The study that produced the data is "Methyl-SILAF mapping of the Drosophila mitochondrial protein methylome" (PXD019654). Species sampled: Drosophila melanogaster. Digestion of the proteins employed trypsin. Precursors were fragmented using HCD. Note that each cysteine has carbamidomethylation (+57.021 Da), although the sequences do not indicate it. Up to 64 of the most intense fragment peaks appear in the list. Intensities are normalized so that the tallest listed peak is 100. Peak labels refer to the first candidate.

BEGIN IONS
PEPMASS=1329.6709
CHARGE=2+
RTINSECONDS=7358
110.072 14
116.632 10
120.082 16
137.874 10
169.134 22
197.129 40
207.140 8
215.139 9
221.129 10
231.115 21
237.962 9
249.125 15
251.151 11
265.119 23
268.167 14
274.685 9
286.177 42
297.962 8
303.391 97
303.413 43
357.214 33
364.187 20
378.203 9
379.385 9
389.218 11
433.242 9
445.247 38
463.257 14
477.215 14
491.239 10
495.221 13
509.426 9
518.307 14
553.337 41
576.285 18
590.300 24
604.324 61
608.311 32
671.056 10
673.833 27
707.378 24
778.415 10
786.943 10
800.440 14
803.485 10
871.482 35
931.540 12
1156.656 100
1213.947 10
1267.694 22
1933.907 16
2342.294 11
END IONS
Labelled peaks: {"1156.656": "y12", "604.324": "int. PQGAHL", "286.177": "y3", "553.337": "y6", "197.129": "int. PV", "445.247": "b4-H2O", "357.214": "y4", "608.311": "b5-H2O", "707.378": "b6-H2O", "265.119": "int. TY", "1267.694": "y13-NH3", "169.134": "int. PV-CO", "231.115": "b2-H2O", "364.187": "int. TYV", "120.082": "immonium F", "249.125": "b2", "110.072": "immonium H", "268.167": "y3-H2O", "463.257": "b4", "931.540": "y10", "251.151": "int. HL", "803.485": "y8", "778.415": "b7-H2O", "491.239": "int. PQGAH", "221.129": "a2", "378.203": "int. ITY", "215.139": "int. TI"}
Ranked matches:
  FTITYVADENGYQPQGAHLPVAPVA: 0.90
Mods: none | Formula: C122H180N30O37 | Monoisotopic mass: 2657.3126 Da | Mass error: +5.5 ppm | Cleavages seen: 8 of 24 | Taxon: Drosophila melanogaster | Neutral mass: 2657.327 Da | Order taken from the database: F1-T2, I3-T4, Y5-Q13, P14-Q15, G16-A17, H18-L19, P20-V21, P23-A25